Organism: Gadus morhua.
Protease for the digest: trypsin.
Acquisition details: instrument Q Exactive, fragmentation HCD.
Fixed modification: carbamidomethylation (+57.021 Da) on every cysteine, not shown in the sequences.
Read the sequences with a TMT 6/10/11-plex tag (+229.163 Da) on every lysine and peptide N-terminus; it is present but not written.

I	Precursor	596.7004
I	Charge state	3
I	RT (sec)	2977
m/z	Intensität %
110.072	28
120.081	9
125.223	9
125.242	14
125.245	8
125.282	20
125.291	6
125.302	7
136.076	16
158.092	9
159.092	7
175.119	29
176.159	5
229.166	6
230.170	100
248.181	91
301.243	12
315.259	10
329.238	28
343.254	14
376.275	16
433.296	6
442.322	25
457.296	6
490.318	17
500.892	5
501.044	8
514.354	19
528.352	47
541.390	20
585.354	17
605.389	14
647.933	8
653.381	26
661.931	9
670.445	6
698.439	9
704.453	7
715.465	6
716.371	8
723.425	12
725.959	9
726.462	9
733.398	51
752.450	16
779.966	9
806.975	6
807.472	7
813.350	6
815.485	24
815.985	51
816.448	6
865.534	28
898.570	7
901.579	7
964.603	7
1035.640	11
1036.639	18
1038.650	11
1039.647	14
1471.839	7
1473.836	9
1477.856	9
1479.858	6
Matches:
  LNQLKPGLQYR (prob. 99%)
Mods: only the fixed ones; Mass error: -1.7 ppm; Backbone bonds with an ion: 9 of 10; Residues whose order the peaks leave open: P6-G7
Interpreted peaks:
- 175.119: y1
- 733.398: y6
- 723.425: y10^2+
- 343.254: b1
- 457.296: b2
- 585.354: b3
- 698.439: b4
- 528.352: b5^2+
- 605.389: b7^2+
- 661.931: b8^2+
- 725.959: b9^2+
- 158.092: y1-NH3
- 716.371: y6-NH3
- 315.259: a1
- 670.445: a4
- 136.076: immonium Y
- 230.170: cleaved tag
- 726.462: b9^2+ M+1
Apparently also in the isolation window: VLVYGGK, 2+, precursor 597.38. Ions: y1 376.275, y2 433.296, b2 442.322, y3 490.318, b3 541.390, y4 653.381, b4 704.453, y5 752.450, y6 865.534